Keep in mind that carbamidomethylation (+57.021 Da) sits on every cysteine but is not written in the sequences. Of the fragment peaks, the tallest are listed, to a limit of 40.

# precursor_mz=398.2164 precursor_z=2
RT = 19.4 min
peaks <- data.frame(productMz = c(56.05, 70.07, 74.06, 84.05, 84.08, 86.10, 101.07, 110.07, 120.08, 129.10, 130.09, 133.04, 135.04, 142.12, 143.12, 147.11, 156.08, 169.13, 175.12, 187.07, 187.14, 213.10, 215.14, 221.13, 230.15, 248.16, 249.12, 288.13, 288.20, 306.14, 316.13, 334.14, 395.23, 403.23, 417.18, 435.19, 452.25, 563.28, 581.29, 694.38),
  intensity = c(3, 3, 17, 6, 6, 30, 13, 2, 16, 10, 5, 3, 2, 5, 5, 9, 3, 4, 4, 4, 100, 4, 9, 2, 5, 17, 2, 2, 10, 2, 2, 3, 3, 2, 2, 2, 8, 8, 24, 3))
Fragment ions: 74.06 [a1+], 84.05 [Imm-E-H2O], 84.08 [Imm-K-NH3], 86.10 [Imm-L/I], 120.08 [Imm-F], 129.10 [y1-H2O+], 130.09 [y1-NH3+], 147.11 [y1+], 187.07 [int(EG)], 187.14 [a2+], 215.14 [b2+], 221.13 [int(FT-CO)], 230.15 [y2-H2O+], 248.16 [y2+], 249.12 [int(FT)], 288.13 [int(GFT-H2O)], 306.14 [int(GFT)], 316.13 [int(EGF-H2O)], 334.14 [int(EGF)], 395.23 [y3+], 435.19 [int(EGFT)], 452.25 [y4+], 563.28 [y5-H2O+], 581.29 [y5+], 694.38 [y6+]
Putative IDs:
#1 TIEGFTK (high, 99%)
PTMs: none
Chemical formula: C36H58N8O12
Calculated mass: 794.4174 Da
Intensity explained: 82%
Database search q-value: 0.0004

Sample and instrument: The digest was prepared with trypsin. Note that fragmentation was by HCD.